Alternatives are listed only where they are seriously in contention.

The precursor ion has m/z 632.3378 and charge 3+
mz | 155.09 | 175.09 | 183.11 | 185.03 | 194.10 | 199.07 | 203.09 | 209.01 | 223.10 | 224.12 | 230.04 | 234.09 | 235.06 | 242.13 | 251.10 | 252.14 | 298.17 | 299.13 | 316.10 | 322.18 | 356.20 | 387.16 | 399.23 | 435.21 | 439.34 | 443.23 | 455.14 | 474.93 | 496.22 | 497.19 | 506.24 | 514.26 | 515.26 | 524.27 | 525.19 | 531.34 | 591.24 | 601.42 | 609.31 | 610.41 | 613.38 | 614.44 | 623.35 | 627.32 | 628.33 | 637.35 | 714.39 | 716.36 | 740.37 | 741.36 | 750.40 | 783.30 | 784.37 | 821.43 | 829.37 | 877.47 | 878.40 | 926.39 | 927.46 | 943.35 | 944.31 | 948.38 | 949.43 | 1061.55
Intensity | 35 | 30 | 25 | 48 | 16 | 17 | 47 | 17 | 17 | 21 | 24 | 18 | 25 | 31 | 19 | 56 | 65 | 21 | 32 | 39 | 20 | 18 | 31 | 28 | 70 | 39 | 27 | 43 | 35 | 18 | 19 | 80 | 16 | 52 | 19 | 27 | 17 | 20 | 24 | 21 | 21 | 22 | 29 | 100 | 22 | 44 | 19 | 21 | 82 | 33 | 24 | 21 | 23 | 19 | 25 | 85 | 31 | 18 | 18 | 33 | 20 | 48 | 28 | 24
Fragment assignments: 155.09 = y(1)+ +K(+8.01), 252.14 = y(2)+ +P, 399.23 = y(3)+ +F, 514.26 = y(4)+ +D, 613.38 = y(5)+ +V, 714.39 = y(6)+ +T, 829.37 = y(7)+ +D, 943.35 = y(8)+ +N, 783.30 = y(14)++, 194.10 = b(2)+ +GK(+8.01), 784.37 = b(7)+, 591.24 = b(11)++, 234.09 = y(2)-H2O+, 926.39 = y(8)-NH3+, 515.26 = y(4)+ iso1, 944.31 = y(8)+ iso1
Candidate: GK(+8.01)K(+8.01)PIEDPANDTVDFPK(+8.01) (confident)
Backbone bonds with an ion: 11 of 16 | Protein match: Catenin delta-1 (CTNND1, O60716) | Protein positions: 632-648 | Precursor neutral mass: 1893.992 Da | Residues whose order the peaks leave open: G1-K2, P4-D7, P8-A9

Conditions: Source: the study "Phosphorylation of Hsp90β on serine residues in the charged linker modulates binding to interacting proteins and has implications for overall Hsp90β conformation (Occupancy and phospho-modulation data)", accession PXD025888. The sample comes from Homo sapiens. Mass spectrometer: Orbitrap Fusion. Expect fragment mass errors of up to 0.5 m/z.